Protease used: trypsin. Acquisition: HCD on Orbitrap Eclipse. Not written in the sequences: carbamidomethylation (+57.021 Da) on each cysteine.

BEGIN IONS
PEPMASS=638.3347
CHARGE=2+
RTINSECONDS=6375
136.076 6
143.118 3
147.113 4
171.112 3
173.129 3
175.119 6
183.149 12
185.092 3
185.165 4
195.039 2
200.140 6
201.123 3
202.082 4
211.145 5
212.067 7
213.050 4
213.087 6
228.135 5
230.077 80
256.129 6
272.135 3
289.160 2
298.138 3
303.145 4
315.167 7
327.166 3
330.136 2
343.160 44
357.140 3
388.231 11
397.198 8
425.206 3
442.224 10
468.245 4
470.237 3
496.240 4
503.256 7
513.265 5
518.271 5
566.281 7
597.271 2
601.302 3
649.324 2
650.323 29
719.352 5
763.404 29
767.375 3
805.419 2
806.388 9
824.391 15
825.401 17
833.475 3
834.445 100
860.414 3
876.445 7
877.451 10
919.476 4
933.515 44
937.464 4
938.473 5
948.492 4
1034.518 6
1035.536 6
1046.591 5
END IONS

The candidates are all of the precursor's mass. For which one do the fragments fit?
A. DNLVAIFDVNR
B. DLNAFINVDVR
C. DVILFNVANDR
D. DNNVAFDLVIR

A, that is, DNLVAIFDVNR. b and y ions matched: 13 for A, 3 for B, 2 for C and 4 for D.

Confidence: 99%
Assignments:
- 143.12: VA-28 internal
- 171.11: VA internal
- 175.12: y1
- 200.14: NL-28 internal
- 202.08: a2
- 212.07: b2-18
- 213.05: b2-17
- 228.14: NL internal
- 230.08: b2
- 272.14: y2-17
- 289.16: y2
- 315.17: a3
- 343.16: b3
- 388.23: y3
- 425.21: b4-17
- 442.22: b4
- 496.24: b5-17
- 503.26: y4
- 513.27: b5
- 650.32: y5
- 763.40: y6
- 834.45: y7
- 933.52: y8
- 1046.59: y9